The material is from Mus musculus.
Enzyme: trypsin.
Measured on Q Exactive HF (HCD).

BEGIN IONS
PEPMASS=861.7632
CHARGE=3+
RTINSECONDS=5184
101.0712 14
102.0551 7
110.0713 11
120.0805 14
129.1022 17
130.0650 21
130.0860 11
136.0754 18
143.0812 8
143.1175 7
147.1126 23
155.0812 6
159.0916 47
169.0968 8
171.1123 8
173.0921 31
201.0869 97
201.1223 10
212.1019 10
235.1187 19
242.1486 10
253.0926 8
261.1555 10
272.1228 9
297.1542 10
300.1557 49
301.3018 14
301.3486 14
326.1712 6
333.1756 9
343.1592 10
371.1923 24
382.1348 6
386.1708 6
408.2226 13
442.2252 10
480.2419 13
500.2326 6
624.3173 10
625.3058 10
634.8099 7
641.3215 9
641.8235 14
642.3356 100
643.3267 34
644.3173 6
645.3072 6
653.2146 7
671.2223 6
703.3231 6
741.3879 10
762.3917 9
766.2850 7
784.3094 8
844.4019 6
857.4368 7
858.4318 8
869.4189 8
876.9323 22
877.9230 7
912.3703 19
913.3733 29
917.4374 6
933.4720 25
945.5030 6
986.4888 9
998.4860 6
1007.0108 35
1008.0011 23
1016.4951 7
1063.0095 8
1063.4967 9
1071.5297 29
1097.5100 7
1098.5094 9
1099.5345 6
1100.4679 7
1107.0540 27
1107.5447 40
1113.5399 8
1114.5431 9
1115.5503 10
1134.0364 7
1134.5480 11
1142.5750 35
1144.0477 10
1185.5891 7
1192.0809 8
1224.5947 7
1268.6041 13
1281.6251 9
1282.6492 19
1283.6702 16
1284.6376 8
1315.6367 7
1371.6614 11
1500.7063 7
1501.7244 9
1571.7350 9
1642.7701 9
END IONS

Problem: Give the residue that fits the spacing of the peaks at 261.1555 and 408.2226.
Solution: Observed difference: 147.0671. Matching residue: phenylalanine (F). Residue mass: 147.0684.

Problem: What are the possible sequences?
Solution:
1. AEVAAEFLNDRVPNCNVVPHFNK: almost certain

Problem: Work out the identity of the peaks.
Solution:
  147.1126 y1 +K
  261.1555 y2 +N
  408.2226 y3 +F
  642.3356 y5 +PH
  1268.6041 y11
  634.8099 y11^2+
  762.3917 y13^2+ +RV
  876.9323 y15^2+ +ND
  933.4720 y16^2+ +L
  1007.0108 y17^2+ +F
  1071.5297 y18^2+ +E
  1107.0540 y19^2+ +A
  1142.5750 y20^2+ +A
  201.0869 b2 +AE
  300.1557 b3 +V
  371.1923 b4 +A
  442.2252 b5 +A
  129.1022 y1-H2O
  130.0860 y1-NH3
  625.3058 y5-NH3
  998.4860 y17-NH3^2+
  1063.0095 y18-NH3^2+
  1134.0364 y20-NH3^2+
  173.0921 a2
  143.0812 internal AA
  143.1175 internal VA-CO
  171.1123 internal VA
  212.1019 internal PN
  235.1187 internal PH
  242.1486 internal VAA
  272.1228 internal AAE
  343.1592 internal LND
  102.0551 imm E
  110.0713 imm H
  120.0805 imm F
  1134.5480 y20-NH3^2+ iso1
Likely co-fragmented peptide: DHEDSSLQWSNPAQQTLYFGEK [z=3] - b2 253.0926, y3 333.1756, b3 382.1348, y4 480.2419, b6 671.2223, b7 784.3094, y7 857.4368, b8 912.3703